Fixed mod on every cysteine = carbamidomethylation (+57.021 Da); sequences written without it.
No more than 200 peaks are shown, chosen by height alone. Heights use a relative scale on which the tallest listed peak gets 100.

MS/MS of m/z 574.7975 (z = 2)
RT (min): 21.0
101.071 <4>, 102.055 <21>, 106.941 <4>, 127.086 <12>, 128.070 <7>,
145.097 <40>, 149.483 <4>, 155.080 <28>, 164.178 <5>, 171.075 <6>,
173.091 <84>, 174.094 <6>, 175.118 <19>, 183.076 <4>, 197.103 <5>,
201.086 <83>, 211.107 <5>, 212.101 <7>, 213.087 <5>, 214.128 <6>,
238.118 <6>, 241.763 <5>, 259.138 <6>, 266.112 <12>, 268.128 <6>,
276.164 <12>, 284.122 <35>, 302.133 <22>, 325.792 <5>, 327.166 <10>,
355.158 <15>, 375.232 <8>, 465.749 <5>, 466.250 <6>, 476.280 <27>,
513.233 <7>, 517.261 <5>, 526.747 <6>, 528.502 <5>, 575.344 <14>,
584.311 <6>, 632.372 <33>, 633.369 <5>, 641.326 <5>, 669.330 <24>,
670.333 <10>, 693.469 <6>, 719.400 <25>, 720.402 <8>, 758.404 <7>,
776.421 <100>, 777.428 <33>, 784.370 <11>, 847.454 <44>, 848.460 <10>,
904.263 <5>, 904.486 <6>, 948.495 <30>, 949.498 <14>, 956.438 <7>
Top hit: AETAGSGVTVTR
ID confidence: 99%
PTMs: none
Calculated monoisotopic mass: 1147.5833 Da
Precursor mass error: -2.5 ppm
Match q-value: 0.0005
Neutral mass: 1147.580 Da
Annotated peaks:
* 102.055 = E immonium
* 173.091 = a2
* 174.094 = a2 13C
* 175.118 = y1
* 183.076 = b2-H2O
* 201.086 = b2
* 259.138 = y2-NH3
* 276.164 = y2
* 284.122 = b3-H2O
* 302.133 = b3
* 355.158 = b4-H2O
* 375.232 = y3
* 465.749 = y10-H2O²⁺
* 466.250 = y10-H2O²⁺ 13C
* 476.280 = y4
* 632.372 = y6
* 633.369 = y6 13C
* 719.400 = y7
* 720.402 = y7 13C
* 758.404 = y8-H2O
* 776.421 = y8
* 777.428 = y8 13C
* 847.454 = y9
* 848.460 = y9 13C

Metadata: Proteins were subjected to digestion with trypsin. Instrument: Q Exactive, HCD.